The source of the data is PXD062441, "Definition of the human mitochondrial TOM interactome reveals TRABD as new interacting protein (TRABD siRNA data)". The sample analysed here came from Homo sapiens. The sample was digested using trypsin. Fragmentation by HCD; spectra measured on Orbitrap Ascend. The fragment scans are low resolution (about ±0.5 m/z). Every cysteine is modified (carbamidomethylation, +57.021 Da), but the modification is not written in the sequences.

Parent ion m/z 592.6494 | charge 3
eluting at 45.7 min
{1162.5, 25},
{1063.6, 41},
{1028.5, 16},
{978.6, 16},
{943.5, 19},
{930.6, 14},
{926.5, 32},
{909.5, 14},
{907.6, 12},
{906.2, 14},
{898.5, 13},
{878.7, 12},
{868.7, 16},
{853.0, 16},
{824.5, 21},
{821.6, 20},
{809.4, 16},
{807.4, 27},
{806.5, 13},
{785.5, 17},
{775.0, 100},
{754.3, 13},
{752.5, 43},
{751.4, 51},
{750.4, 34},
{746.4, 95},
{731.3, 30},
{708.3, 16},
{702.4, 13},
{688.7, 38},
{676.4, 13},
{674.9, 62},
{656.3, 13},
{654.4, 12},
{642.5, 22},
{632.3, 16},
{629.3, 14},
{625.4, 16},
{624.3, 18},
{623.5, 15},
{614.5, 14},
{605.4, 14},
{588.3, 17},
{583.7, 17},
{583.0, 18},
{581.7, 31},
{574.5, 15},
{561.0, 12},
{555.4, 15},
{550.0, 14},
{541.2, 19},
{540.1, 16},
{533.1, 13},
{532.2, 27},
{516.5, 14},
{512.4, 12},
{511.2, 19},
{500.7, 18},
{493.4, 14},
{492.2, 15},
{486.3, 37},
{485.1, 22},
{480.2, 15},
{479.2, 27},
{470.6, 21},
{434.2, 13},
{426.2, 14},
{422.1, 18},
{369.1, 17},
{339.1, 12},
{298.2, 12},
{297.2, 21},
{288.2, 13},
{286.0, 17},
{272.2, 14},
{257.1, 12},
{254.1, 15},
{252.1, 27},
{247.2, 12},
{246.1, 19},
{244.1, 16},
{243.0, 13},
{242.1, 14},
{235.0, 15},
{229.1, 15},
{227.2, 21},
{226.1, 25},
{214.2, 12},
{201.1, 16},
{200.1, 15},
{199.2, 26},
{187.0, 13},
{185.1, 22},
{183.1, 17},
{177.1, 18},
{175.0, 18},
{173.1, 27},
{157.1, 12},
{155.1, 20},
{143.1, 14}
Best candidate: AGVSISVVHGNLSEEAAK[Label:13C(6)15N(2)], probability 99%
Mods: a heavy SILAC label on K18 | Molecular formula: C69[13C]6H126N20[15N]2O27 | Precursor error: -2.3 ppm | Explained intensity: 26% | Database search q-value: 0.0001 | From protein: Oxygen-dependent coproporphyrinogen-III oxidase, mitochondrial (CPOX, P36551) | Position in protein: 203-220 | Taxon: Homo sapiens | Measured neutral mass: 1774.926 Da | Stretches of unproven order: S6-V7, N11-L12
Fragment ions: y15^2 775.0, y13^2 674.9, y10 1063.6, y9 926.5, y11^2 581.7, y14^2 731.3, y10^2 532.2, y11 1162.5, y2 226.1, y6 642.5, y16^2 824.5, y3 297.2, y1 155.1, y17^2 853.0, y5 555.4, b7 614.5, y4 426.2, b10 907.6